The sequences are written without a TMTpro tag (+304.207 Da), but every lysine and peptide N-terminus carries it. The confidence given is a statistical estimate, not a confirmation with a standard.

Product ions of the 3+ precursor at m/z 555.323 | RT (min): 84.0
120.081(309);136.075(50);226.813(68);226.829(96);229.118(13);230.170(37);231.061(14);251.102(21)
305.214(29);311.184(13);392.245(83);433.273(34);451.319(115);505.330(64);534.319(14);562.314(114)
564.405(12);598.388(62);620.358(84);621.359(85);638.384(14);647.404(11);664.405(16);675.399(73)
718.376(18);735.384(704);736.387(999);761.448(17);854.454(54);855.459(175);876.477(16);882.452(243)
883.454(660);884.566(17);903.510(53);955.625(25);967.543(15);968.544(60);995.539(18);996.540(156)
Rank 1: QELLDYFK
Assignment confidence: very high
Modified residues: only the fixed ones; Formula: C66[13C]14H124N12[15N]4O21; Monoisotopic mass: 1662.9478 Da; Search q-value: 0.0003; From protein: Fido domain-containing protein (Bd2033, Q6MLH7); Location: 564-571; Taxon: Bdellovibrio bacteriovorus; Measured neutral mass: 1662.947 Da; Order taken from the database: none
Annotation:
- 120.08: imm(F)
- 451.32: y1+
- 562.31: b2+
- 675.40: b3+
- 598.39: y2+
- 903.51: b5+
- 136.08: imm(Y)
- 433.27: b1+
- 305.21: cleaved tag
- 761.45: y3+
- 876.48: y4+
- 534.32: a2+
- 647.40: a3+

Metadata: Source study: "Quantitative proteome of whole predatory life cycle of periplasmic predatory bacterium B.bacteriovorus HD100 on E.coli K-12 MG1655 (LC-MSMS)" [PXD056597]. The material is from Bdellovibrio bacteriovorus HD100. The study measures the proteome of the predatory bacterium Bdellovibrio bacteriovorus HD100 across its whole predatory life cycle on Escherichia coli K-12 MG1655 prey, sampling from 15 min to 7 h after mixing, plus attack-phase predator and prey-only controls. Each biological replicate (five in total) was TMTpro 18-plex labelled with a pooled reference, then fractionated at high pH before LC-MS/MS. The sample: strain: HD100 and K-12 MG1655; material: cell pellet; genotype: wild type; medium: Ca/HEPES buffer. Cleaved with trypsin. Instrument used: Orbitrap Fusion Lumos.